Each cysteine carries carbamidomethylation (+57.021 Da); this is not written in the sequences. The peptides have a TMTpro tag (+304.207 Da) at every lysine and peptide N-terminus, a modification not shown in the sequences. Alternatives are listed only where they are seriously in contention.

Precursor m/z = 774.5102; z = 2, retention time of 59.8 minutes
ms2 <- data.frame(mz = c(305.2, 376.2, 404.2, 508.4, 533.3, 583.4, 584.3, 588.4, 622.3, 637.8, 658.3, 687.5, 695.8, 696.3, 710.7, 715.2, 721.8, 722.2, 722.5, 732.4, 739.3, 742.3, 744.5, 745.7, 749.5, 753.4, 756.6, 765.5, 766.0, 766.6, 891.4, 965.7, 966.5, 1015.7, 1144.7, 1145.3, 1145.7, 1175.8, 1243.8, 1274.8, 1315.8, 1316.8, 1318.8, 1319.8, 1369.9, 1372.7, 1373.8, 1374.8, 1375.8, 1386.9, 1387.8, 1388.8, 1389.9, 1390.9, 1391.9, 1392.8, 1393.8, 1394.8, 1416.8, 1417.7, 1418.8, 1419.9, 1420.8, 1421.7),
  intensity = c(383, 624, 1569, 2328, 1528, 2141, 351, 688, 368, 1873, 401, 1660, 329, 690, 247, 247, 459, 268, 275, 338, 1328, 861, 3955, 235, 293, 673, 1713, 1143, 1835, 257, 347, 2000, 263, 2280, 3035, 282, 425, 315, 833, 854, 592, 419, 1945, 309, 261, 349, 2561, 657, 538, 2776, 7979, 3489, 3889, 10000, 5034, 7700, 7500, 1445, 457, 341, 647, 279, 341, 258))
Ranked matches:
1. VEKPLVVR [near certain]
Mods: only the fixed ones
Elemental formula: C59[13C]14H128N14[15N]4O17
Monoisotopic mass: 1547.0056 Da
Precursor error: +0.2 ppm
Explained intensity: 26%
Bonds covered: 6 of 7
Neutral mass: 1547.006 Da
Order taken from the database: P4-L5
Fragment annotation:
1144.7,y7
1373.8,b7
508.4,y6²⁺
1015.7,y6
583.4,y5
965.7,b3
637.8,b6²⁺
687.5,b7²⁺
404.2,b1
533.3,b2
765.5,parent-H2O²⁺
1274.8,b6
588.4,b5²⁺
1374.8,b7+i
376.2,a1
584.3,y5+i
1175.8,b5
966.5,b3+i

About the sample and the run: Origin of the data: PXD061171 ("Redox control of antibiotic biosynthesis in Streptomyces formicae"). Sample origin: Streptomyces formicae. The sample: material: whole-cell biomass; medium: SFM agar; time: 5 days growth. Peptides were generated by digestion with trypsin. How were the spectra acquired? On Orbitrap Eclipse, using CID. MS2 resolution: low (0.5 m/z tolerance).